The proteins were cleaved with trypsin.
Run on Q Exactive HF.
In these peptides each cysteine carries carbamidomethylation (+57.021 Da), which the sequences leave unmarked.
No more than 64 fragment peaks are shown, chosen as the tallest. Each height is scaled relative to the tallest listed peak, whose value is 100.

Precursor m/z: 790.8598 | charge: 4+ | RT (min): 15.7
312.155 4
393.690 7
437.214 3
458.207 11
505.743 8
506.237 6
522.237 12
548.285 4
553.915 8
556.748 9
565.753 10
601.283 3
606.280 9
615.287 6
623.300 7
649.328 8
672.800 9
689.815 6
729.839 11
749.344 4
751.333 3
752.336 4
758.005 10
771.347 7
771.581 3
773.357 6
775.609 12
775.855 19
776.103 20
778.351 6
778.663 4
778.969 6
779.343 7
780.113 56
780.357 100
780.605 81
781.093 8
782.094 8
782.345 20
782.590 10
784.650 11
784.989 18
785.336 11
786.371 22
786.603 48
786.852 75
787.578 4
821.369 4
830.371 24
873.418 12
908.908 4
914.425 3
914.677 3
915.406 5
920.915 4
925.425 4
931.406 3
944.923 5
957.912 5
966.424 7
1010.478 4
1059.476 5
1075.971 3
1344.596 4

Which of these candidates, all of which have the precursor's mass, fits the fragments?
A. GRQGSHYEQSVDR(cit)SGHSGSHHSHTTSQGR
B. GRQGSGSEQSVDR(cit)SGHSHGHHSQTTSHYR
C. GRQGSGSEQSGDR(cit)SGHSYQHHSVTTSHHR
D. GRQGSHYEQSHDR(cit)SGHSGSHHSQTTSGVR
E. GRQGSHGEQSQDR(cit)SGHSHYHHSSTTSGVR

Best fit: A

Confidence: good, 90%
Peaks accounted for:
312.155 → b6 2+
393.690 → b7 2+
437.214 → y8 2+
458.207 → b8 2+
505.743 → y9 2+
522.237 → b9 2+
548.285 → y5
553.915 → y16 3+
556.748 → b10-H2O 2+
565.753 → b10 2+
606.280 → y17 3+
615.287 → b11 2+
623.300 → b6
649.328 → y6
672.800 → b12 2+
689.815 → y13 2+
749.344 → y21 3+
778.351 → y15-NH3 2+
786.371 → b7
786.603 → p-NH3 4+
786.852 → y15 2+
821.369 → y16-H2O 2+
830.371 → y16 2+
873.418 → y8
908.908 → y17 2+
915.406 → b8
957.912 → y18-NH3 2+
966.424 → y18 2+
1010.478 → y9
1059.476 → y20 2+
1075.971 → b20 2+
1344.596 → b12